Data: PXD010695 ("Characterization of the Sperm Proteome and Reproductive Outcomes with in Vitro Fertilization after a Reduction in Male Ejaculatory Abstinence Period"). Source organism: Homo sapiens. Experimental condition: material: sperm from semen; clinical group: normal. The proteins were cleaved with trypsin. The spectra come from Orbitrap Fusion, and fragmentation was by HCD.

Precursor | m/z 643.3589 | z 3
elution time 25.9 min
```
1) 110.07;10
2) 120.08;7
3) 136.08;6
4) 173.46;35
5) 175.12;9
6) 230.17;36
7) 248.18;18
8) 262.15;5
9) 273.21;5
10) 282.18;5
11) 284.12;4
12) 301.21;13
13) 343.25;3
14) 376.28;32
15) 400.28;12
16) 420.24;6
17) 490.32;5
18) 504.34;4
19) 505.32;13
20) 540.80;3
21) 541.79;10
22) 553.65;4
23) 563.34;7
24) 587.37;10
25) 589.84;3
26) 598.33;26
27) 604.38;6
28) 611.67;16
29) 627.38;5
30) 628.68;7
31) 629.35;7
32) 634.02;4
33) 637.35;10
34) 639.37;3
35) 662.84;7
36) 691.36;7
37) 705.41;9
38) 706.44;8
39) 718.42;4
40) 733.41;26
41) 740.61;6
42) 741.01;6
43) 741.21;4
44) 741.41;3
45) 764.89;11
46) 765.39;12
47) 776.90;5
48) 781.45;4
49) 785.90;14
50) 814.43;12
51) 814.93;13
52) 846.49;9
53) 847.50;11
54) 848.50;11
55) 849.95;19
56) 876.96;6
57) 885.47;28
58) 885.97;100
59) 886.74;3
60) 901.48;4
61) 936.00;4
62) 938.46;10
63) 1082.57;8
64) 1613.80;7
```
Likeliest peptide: none found